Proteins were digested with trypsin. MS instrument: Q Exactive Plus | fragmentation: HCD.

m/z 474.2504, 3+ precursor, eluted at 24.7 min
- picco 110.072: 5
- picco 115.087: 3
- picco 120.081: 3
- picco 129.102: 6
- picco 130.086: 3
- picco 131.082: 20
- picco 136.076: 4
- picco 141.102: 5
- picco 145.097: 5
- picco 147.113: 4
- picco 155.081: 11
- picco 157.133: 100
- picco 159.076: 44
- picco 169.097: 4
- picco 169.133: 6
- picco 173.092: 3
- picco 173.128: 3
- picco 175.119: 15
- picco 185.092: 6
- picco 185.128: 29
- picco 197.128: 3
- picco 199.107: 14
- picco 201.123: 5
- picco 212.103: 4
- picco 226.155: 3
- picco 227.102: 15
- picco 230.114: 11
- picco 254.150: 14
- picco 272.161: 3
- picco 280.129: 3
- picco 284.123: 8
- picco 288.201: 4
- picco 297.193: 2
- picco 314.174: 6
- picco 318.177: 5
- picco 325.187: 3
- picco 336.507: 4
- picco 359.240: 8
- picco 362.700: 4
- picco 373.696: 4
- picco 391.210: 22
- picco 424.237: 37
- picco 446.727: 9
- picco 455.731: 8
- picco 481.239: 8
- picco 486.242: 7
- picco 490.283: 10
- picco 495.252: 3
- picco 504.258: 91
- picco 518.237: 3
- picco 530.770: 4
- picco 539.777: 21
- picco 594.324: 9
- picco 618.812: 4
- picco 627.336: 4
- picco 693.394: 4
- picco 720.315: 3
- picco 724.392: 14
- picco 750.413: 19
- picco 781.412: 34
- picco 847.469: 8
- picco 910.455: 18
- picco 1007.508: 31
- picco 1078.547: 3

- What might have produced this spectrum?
  ALSAAPEGPHMAIR 99%

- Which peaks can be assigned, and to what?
  110.072 is imm. H, 131.082 is int SA-CO, 141.102 is int AP-CO, 155.081 is int GP, 157.133 is a2, 159.076 is int SA, 169.097 is int AP, 173.128 is int LS-CO, 175.119 is y1, 185.128 is b2, 199.107 is int PE-CO, 201.123 is int LS, 212.103 is int SAA-H2O, 227.102 is int PE, 230.114 is int SAA, 254.150 is b3-H2O, 272.161 is b3, 284.123 is int PEG, 288.201 is y2, 314.174 is y5²⁺, 325.187 is b4-H2O, 359.240 is y3, 362.700 is y6²⁺, 391.210 is y7²⁺, 446.727 is y8-H2O²⁺, 455.731 is y8²⁺, 490.283 is y4, 495.252 is y9-H2O²⁺, 504.258 is y9²⁺, 518.237 is int PEGPH, 530.770 is y10-H2O²⁺, 539.777 is y10²⁺, 618.812 is y12²⁺, 627.336 is y5, 724.392 is y6, 781.412 is y7, 910.455 is y8, 1007.508 is y9, 1078.547 is y10
Probably co-isolated: VPGVLYGGGK/2 at m/z 473.77, with 147.113 is y1, 197.128 is b2, 318.177 is y4, 481.239 is y5, 594.324 is y6, 693.394 is y7, 750.413 is y8, 847.469 is y9